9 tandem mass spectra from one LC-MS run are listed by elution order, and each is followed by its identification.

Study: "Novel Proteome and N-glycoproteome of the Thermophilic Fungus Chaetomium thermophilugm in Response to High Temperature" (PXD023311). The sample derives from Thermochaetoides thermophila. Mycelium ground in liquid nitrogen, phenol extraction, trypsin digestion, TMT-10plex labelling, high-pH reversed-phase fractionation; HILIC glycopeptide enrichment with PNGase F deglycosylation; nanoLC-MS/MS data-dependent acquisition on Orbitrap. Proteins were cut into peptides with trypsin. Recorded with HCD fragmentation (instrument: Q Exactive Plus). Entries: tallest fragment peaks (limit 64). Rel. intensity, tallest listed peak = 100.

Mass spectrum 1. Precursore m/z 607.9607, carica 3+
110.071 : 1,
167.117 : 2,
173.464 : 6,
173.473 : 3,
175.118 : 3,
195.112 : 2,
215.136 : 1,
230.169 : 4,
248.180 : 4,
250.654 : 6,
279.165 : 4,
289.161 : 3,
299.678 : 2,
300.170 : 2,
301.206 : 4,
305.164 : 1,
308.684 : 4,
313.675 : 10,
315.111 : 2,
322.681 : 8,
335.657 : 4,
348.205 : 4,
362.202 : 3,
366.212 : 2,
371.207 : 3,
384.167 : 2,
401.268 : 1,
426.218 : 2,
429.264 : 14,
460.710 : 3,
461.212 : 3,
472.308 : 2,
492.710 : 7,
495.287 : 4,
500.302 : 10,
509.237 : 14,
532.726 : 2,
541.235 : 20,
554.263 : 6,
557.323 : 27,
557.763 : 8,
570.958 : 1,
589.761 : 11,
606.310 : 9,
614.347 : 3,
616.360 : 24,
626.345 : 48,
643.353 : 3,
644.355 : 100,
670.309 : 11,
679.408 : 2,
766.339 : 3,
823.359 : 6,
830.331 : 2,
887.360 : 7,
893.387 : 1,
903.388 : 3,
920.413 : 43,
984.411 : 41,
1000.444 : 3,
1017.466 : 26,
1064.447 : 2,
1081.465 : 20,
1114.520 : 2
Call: (+229.16)-AQAGSPPPGC(+57.02)PM(+15.99)HNR, 99%
Peak annotations: 110.071: imm(H), 167.117: internal-PP-CO, 175.118: y1, 195.112: internal-PP, 230.169: whole tag, 289.161: y2, 301.206: b1, 315.111: internal-PGC(+57.02), 335.657: y5^2, 401.268: a2, 426.218: y3, 429.264: b2, 460.710: y8-CH4SO^2, 461.212: y8-CH4SO^2 13C, 472.308: a3, 492.710: y8^2, 500.302: b3, 509.237: y9-CH4SO^2, 532.726: y9-NH3^2, 541.235: y9^2, 557.323: b4, 557.763: y10-CH4SO^2, 589.761: y10^2, 606.310: y5-CH4SO, 616.360: a5, 626.345: b5-H2O, 644.355: b5, 670.309: y5, 766.339: y6-CH4SO, 823.359: y7-CH4SO, 830.331: y6, 887.360: y7, 920.413: y8-CH4SO, 984.411: y8, 1017.466: y9-CH4SO, 1064.447: y9-NH3, 1081.465: y9, 1114.520: y10-CH4SO

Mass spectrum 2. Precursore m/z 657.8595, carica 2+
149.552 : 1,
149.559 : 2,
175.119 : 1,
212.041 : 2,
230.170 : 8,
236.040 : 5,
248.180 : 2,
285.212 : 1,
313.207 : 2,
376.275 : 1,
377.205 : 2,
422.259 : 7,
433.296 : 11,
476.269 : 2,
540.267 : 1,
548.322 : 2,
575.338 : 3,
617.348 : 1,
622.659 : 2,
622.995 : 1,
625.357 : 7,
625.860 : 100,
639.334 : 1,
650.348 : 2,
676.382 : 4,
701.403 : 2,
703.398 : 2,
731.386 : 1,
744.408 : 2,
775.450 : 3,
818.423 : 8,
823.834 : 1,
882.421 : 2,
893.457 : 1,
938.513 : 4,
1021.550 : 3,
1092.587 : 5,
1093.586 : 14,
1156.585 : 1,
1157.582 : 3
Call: (+229.16)-M(+15.99)YVQDGK(+229.16), 90%
Peak annotations: 230.170: whole tag, 376.275: y1, 377.205: b1, 433.296: y2, 476.269: b2-CH4SO, 540.267: b2, 548.322: y3, 575.338: b3-CH4SO, 625.860: p-CH4SO^2, 639.334: b3, 676.382: y4, 703.398: b4-CH4SO, 775.450: y5, 818.423: b5-CH4SO, 882.421: b5, 938.513: y6

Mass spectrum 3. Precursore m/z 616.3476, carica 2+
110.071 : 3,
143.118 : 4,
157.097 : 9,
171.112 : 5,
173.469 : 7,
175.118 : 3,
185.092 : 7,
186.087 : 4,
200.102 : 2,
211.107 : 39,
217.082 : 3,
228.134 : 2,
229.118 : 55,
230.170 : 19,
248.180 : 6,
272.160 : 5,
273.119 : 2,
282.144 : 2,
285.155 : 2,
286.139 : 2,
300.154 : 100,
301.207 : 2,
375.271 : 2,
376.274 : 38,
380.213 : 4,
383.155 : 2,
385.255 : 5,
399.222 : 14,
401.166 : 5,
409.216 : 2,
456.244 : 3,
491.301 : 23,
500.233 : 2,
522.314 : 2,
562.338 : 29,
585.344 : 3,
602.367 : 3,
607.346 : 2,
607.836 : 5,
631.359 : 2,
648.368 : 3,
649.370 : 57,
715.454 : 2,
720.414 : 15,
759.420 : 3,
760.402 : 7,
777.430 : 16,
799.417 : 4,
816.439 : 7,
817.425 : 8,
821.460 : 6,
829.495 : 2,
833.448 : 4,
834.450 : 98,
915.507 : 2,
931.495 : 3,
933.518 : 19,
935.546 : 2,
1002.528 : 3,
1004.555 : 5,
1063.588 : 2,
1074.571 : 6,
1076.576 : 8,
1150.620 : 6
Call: (+229.16)-ASLTLNNNR, 90%
Peak annotations: 175.118: y1, 230.170: whole tag, 301.207: b1, 602.367: b4, 607.346: p-H2O^2, 607.836: p-NH3^2, 715.454: b5, 829.495: b6, 931.495: y8

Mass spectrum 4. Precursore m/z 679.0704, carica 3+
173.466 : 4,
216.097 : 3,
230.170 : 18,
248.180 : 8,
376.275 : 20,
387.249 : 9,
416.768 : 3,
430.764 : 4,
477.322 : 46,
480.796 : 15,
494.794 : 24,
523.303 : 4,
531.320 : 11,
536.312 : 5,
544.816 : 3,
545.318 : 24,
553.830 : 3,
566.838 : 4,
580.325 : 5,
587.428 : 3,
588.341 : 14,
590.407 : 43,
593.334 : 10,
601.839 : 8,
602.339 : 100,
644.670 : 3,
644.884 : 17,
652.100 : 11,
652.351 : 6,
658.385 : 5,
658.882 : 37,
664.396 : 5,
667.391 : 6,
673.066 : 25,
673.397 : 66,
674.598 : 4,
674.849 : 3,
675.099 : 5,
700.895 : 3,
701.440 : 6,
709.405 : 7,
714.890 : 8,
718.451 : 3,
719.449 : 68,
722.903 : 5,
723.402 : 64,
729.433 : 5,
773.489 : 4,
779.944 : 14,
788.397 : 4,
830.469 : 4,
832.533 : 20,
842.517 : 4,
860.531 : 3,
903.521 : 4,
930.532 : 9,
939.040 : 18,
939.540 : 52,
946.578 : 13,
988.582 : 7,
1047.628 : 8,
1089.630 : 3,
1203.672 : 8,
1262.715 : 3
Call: (+229.16)-K(+229.16)GESQTNIEITK(+229.16), 99%
Peak annotations: 216.097: internal-SQ, 230.170: whole tag, 376.275: y1, 387.249: b3^2, 416.768: y5^2, 430.764: b4^2, 477.322: y2, 494.794: b5^2, 536.312: b6-H2O^2, 545.318: b6^2, 587.428: b1, 588.341: y8^2, 590.407: y3, 593.334: b7-H2O^2, 602.339: b7^2, 658.882: b8^2, 673.066: p-H2O^3, 673.397: p-NH3^3, 701.440: y4-H2O, 714.890: b9-NH3^2, 719.449: y4, 723.402: b9^2, 773.489: b3, 779.944: b10^2, 830.469: b11^2, 832.533: y5, 842.517: b4-H2O, 860.531: b4, 946.578: y6, 988.582: b5, 1047.628: y7, 1089.630: b6, 1203.672: b7, 1262.715: y9

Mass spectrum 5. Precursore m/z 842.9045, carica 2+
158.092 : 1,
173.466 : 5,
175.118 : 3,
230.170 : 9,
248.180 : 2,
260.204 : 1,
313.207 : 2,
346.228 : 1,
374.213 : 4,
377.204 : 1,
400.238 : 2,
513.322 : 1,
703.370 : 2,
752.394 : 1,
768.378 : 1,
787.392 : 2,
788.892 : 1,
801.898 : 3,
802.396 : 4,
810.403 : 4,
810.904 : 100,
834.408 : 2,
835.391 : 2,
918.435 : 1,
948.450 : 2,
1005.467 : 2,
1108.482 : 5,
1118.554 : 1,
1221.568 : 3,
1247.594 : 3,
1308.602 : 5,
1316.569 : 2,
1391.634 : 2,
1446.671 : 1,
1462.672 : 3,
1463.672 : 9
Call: (+229.16)-M(+15.99)SIC(+57.02)NMSIEAGAR, 90%
Peak annotations: 158.092: y1-NH3, 175.118: y1, 230.170: whole tag, 374.213: y4, 377.204: b1, 400.238: b2-CH4SO, 513.322: b3-CH4SO, 703.370: y7, 787.392: b5-CH4SO, 810.904: p-CH4SO^2, 834.408: y8, 918.435: b6-CH4SO, 948.450: y9, 1005.467: b7-CH4SO, 1108.482: y10, 1118.554: b8-CH4SO, 1221.568: y11, 1247.594: b9-CH4SO, 1308.602: y12

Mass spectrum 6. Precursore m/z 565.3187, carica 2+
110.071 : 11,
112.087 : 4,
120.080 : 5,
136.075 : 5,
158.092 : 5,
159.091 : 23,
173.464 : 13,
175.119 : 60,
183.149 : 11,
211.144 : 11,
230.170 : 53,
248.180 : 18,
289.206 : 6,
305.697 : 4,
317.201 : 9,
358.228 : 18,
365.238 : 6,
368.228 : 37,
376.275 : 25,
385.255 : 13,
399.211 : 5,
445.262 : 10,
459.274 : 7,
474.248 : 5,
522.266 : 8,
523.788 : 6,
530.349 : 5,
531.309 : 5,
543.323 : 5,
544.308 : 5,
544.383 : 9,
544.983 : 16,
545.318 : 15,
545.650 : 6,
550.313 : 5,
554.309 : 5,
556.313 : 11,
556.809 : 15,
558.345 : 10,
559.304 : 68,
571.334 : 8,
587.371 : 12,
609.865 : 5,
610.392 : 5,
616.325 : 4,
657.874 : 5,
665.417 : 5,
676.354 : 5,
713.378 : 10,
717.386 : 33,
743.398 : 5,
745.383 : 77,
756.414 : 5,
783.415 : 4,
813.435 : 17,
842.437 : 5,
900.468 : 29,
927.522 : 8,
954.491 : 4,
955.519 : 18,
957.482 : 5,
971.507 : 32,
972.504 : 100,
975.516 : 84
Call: (+229.16)-SGANWPIR, 99%
Peak annotations: 112.087: imm(R-NH3), 158.092: y1-NH3, 159.091: imm(W), 175.119: y1, 230.170: whole tag, 289.206: a1, 317.201: b1, 368.228: y3-NH3, 385.255: y3, 445.262: b3, 531.309: a4, 554.309: y4-NH3, 556.313: p-H2O^2, 556.809: p-NH3^2, 559.304: b4, 571.334: y4, 717.386: a5, 745.383: b5, 756.414: y6, 813.435: y7, 842.437: b6, 927.522: a7, 955.519: b7

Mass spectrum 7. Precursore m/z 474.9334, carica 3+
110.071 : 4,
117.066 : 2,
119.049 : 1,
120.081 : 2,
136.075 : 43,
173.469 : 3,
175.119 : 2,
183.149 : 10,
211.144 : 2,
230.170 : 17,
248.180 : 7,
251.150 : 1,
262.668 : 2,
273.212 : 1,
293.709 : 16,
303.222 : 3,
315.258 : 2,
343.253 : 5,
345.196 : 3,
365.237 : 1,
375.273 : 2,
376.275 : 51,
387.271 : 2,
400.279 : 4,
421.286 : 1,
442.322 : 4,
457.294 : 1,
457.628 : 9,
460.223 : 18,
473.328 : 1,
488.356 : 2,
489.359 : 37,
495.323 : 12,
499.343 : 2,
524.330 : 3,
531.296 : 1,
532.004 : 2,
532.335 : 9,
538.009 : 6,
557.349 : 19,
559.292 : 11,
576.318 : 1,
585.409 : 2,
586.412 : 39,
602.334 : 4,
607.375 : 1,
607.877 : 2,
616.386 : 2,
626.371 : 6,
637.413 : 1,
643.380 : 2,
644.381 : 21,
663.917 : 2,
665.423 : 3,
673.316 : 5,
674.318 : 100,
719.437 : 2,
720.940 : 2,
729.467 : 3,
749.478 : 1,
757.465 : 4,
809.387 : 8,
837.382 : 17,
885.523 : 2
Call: (+229.16)-DDVDYPIK(+229.16), 99%
Peak annotations: 136.075: imm(Y), 183.149: internal-PI-CO, 211.144: internal-PI, 230.170: whole tag, 293.709: y3^2, 345.196: b1, 376.275: y1, 460.223: b2, 489.359: y2, 531.296: a3, 559.292: b3, 586.412: y3, 674.318: b4, 749.478: y4, 809.387: a5, 837.382: b5

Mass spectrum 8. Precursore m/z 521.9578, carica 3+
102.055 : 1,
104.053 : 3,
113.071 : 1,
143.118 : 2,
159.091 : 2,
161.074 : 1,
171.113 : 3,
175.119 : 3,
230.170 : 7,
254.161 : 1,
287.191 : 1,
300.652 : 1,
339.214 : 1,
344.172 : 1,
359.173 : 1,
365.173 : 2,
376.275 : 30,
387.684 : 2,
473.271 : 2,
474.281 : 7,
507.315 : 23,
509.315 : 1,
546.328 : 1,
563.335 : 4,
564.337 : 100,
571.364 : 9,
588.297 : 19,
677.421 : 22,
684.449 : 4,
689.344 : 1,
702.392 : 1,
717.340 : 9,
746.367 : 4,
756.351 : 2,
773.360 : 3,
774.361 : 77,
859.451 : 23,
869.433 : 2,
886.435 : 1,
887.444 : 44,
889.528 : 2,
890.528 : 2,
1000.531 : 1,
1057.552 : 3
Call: (+229.16)-GWDEGLLGMK(+229.16), 99%
Peak annotations: 102.055: imm(E), 104.053: imm(M), 143.118: internal-GL-CO, 159.091: imm(W), 171.113: internal-GL, 230.170: whole tag, 254.161: y2^2, 287.191: b1, 339.214: y4^2, 376.275: y1, 473.271: b2, 507.315: y2, 546.328: y3-H2O, 564.337: y3, 588.297: b3, 677.421: y4, 689.344: a4, 717.340: b4, 746.367: a5, 756.351: b5-H2O, 774.361: b5, 859.451: a6, 869.433: b6-H2O, 887.444: b6, 1000.531: b7, 1057.552: b8

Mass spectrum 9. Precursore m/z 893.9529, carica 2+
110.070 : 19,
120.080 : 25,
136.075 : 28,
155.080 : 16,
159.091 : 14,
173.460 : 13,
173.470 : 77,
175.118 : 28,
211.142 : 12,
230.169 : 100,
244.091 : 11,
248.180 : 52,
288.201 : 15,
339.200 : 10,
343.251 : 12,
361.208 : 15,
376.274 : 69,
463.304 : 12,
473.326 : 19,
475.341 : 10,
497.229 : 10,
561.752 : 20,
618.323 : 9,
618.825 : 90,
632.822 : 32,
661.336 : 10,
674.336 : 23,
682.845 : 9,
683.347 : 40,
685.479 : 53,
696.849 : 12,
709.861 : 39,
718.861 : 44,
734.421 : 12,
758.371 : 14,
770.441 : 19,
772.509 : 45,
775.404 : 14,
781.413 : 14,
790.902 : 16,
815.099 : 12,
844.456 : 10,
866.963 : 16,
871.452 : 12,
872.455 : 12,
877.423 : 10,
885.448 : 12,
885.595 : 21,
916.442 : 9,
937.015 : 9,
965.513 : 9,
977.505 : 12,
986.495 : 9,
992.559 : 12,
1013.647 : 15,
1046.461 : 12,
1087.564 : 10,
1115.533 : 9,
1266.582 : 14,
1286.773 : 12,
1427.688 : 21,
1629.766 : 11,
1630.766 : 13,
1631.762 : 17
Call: (+229.16)-MSFYLNEAANEIR, 90%
Peak annotations: 120.080: imm(F), 136.075: imm(Y), 175.118: y1, 230.169: whole tag, 288.201: y2, 361.208: b1, 758.371: b4, 871.452: b5, 872.455: b5 13C, 916.442: y8